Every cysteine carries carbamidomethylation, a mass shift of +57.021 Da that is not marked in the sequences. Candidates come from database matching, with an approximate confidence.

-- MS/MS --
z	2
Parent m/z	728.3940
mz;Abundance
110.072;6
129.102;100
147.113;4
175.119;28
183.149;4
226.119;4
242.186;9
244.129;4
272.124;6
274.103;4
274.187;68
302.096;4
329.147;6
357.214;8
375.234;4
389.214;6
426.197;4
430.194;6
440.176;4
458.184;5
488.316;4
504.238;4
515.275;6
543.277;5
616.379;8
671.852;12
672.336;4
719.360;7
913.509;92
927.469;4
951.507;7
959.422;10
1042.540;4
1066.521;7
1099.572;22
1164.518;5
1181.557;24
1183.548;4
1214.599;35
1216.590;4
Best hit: LKDGEPAEQILSR (99%)
Monoisotopic mass: 1454.7729 Da; Mass error: +0.4 ppm; Explained intensity: 46%; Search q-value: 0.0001; Protein: Leucine--tRNA ligase, cytoplasmic (leu-6, P10857); Residues: 1041-1053; Organism: Neurospora crassa; Precursor neutral mass: 1454.773 Da; Order not fixed by the main ion series: G4-E5, P6-E8, L11-S12
Peak assignments:
175.119 → y1
242.186 → b2
244.129 → int. KD
302.096 → int. DGE
329.147 → int. AEQ
357.214 → b3
375.234 → y3
426.197 → int. PAEQ
430.194 → int. KDGE
488.316 → y4
543.277 → b5
616.379 → y5
671.852 → y12 2+
913.509 → y8
1099.572 → y10
1214.599 → y11

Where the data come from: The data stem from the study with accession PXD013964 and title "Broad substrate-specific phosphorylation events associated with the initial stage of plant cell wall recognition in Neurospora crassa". The sample analysed here came from Neurospora crassa. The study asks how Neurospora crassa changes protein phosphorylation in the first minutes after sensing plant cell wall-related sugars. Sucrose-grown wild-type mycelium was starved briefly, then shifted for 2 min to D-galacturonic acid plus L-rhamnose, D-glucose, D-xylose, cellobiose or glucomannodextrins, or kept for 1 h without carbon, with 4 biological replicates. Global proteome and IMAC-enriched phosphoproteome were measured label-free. Conditions of this sample: strain: FGSC 2489; genotype: wild type; medium: Vogel's salts, pre-grown on 2% sucrose; treatment: glucomannodextrins; dose: 2 mM; time: 2 minute. The proteins underwent trypsin digestion. Mass spectrometer: Q Exactive.